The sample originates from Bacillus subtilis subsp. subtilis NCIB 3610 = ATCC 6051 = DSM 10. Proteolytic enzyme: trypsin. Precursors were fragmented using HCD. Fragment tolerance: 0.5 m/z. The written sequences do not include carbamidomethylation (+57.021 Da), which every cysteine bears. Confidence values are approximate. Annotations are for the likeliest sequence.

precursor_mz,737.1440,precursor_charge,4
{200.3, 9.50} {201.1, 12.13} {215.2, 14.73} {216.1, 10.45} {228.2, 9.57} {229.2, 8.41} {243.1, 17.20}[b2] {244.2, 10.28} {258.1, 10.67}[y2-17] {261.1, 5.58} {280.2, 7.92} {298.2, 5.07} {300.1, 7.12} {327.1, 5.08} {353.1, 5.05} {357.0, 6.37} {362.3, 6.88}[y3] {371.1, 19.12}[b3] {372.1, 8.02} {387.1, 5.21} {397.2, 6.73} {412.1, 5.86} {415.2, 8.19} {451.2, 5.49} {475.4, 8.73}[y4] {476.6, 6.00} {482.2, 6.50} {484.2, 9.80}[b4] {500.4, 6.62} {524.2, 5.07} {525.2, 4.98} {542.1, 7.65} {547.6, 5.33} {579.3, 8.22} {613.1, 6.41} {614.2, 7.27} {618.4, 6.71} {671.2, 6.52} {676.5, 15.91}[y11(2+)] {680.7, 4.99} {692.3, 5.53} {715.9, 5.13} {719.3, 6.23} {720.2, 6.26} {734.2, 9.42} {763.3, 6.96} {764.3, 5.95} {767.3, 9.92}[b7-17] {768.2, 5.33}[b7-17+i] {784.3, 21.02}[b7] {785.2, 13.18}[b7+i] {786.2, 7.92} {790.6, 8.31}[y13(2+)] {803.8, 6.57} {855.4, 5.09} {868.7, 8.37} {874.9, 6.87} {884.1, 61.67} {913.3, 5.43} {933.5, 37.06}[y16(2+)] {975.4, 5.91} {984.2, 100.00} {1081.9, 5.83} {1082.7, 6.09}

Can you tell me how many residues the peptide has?
Residues: 26.

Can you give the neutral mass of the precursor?
2944.547 Da; that is (m/z − 1.00728) times 4.

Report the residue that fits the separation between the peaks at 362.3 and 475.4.
The match is leucine or isoleucine (L/I): gap 113.1, residue mass 113.1.

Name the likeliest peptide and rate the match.
IEQIEGNPVTVGEIDITLYRDDLSKK
Confidence: almost certain
Next best: nothing close

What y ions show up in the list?
y3, y4, y11, y13 and y16.

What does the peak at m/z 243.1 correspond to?
Identity of m/z 243.1: b2 - the first 2 residues (IE), charge 1+.